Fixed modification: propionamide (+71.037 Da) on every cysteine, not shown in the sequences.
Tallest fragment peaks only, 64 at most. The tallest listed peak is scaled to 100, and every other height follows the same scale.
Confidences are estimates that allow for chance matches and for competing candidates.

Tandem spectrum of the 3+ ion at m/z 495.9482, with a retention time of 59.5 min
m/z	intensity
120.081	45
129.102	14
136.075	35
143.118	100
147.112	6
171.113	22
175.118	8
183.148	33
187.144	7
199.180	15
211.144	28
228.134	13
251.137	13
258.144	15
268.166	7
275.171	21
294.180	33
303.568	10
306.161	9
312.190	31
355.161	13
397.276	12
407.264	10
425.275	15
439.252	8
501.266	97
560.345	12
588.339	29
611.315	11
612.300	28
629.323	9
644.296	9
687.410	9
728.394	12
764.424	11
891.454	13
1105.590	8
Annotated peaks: y1+ +K 147.112; y2+ +Q 275.171; y4+ +PE 501.266; y4++ 251.137; y5+ +Q 629.323; y6+ +V 728.394; y7+ +Y 891.454; y9+ +TI 1105.590; b2+ +GI 171.113; b3+ +P 268.166; y1-H2O+ 129.102; y2-NH3+ 258.144; y5-H2O+ 611.315; y5-NH3+ 612.300; y5-H2O++ 306.161; a2+ 143.118; int IP-CO 183.148; int IP 211.144; int VQ 228.134; int PLT-H2O 294.180; int PLT 312.190; int QPE 355.161; int IPLT 425.275; int PLTIY 588.339; int PLTIYV 687.410; imm. Y 136.075
Peptide call: GIPLTIYVQPEQK
P(correct): 99%
Modifications: none; Molecular formula: C69H112N16O20; Intensity explained: 81%; Backbone bonds with an ion: 9 of 12; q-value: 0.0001; Protein match: Glutamyl aminopeptidase (ENPEP, Q32LQ0); Position in protein: 306-318; Taxon: Bos taurus; Neutral mass: 1484.823 Da; Stretches of unproven order: G1-I2, T5-I6, P10-E11

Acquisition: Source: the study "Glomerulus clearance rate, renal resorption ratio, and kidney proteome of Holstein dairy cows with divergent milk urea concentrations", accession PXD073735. Sample from Bos taurus. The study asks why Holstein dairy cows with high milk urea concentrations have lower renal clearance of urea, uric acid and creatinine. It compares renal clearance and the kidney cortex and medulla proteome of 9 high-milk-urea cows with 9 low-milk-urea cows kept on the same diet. Protein cleavage by trypsin. Note that the instrument was Q Exactive HF.